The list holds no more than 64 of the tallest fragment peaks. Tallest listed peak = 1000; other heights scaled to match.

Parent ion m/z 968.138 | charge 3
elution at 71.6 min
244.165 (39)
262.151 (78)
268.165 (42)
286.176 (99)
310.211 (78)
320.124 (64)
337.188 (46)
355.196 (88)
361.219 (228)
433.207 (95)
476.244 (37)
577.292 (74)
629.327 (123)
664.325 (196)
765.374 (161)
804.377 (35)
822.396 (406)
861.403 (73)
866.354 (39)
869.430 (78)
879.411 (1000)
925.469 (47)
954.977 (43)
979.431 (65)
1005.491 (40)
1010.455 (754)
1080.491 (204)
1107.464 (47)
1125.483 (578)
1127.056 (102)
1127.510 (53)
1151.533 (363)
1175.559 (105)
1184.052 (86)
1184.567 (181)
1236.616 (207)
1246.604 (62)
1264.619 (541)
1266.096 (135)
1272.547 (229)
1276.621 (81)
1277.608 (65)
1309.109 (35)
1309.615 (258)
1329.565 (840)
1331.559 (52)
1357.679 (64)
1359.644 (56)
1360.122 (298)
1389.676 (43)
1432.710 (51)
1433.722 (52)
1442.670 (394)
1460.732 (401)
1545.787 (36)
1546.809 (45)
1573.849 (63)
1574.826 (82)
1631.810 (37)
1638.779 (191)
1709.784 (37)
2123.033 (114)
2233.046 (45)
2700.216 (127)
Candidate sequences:
  AITSYDENTRIPVIGFDMGGTSTDVSR (99%)
Modifications: none
Elemental formula: C123H196N34O45S
Calculated monoisotopic mass: 2901.3815 Da
Explained intensity: 77%
Bonds covered: 19 of 26
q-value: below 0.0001
Protein's organism: Sordaria macrospora
Peptide ends: one end was not made by the enzyme
Stretches of unproven order: A1-I2, S4-Y5, D6-E7, N8-R10, P12-V13, S26-R27
Fragment assignments: 262.151 [y2+], 361.219 [y3+], 476.244 [y4+], 577.292 [y5+], 664.325 [y6+], 765.374 [y7+], 822.396 [y8+], 879.411 [y9+], 1010.455 [y10+], 1125.483 [y11+], 1272.547 [y12+], 1329.565 [y13+], 1442.670 [y14+], 1638.779 [y16+], 2123.033 [y20+], 1184.052 [y22++], 1309.109 [y24++], 1359.644 [y25++], 286.176 [b3+], 1151.533 [b10+], 1264.619 [b11+], 1460.732 [b13+], 804.377 [y8-H2O+], 861.403 [y9-H2O+], 1107.464 [y11-H2O+], 1175.559 [y22-NH3++], 2700.216 [y25-H2O+], 268.165 [b3-H2O+], 355.196 [b4-H2O+], 1246.604 [b11-H2O+], 1236.616 [a11+], 310.211 [int. IPV], 320.124 [int. GFD], 433.207 [int. IGFD], 629.327 [int. PVIGFD]

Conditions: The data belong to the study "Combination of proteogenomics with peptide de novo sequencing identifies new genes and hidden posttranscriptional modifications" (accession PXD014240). Sample organism: Sordaria macrospora. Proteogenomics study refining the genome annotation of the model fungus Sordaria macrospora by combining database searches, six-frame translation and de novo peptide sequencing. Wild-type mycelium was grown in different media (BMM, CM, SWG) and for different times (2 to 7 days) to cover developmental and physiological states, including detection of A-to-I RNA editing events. The sample: strain: R19027 (wild type); genotype: wild type; genome: PRJNA391581; material: mycelium; time: 7 days; medium: BMM liquid medium; method: trypsin digestion, pH 8. Protease used: trypsin.